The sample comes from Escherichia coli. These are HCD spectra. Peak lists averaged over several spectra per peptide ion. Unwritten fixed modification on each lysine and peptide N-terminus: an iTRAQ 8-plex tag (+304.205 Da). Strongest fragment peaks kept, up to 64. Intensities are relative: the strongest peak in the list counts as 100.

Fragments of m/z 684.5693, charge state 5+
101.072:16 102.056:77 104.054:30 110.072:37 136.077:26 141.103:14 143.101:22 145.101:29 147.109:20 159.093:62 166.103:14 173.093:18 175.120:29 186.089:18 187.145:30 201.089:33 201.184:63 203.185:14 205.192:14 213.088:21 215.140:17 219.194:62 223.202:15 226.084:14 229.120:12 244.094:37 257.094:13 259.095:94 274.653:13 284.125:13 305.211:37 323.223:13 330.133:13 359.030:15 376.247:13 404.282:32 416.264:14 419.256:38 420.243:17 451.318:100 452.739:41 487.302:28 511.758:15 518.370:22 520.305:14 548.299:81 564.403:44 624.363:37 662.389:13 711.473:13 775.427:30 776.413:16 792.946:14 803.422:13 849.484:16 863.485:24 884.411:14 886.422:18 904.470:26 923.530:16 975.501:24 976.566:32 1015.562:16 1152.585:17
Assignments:
* 175.120 = y1
* 416.264 = y3
* 487.302 = y4
* 624.363 = y5
* 1152.585 = y10
* 792.946 = y11++
* 849.484 = y12++
* 1015.562 = y15++
* 419.256 = b1
* 548.299 = b2
* 775.427 = b4
* 904.470 = b5
* 975.501 = b6
* 520.305 = a2
* 101.072 = imm(Q)
* 102.056 = imm(E)
* 110.072 = imm(H)
* 305.211 = whole tag
Interpretation: NELNEAAETLANFLKDDANIHAIQR
ID confidence: confident
Modified residues: only the fixed ones
Formula: C134[13C]14H240N42[15N]2O48
Theoretical neutral mass: 3417.8102 Da
Explained intensity: 31%
Bonds covered: 13 of 24
Protein: Phosphoheptose isomerase (gmhA, P63224)
Protein's organism: Escherichia coli
Order not shown by the fragments: L3-N4, A7-L10, A11-F13, D16-I20, I23-Q24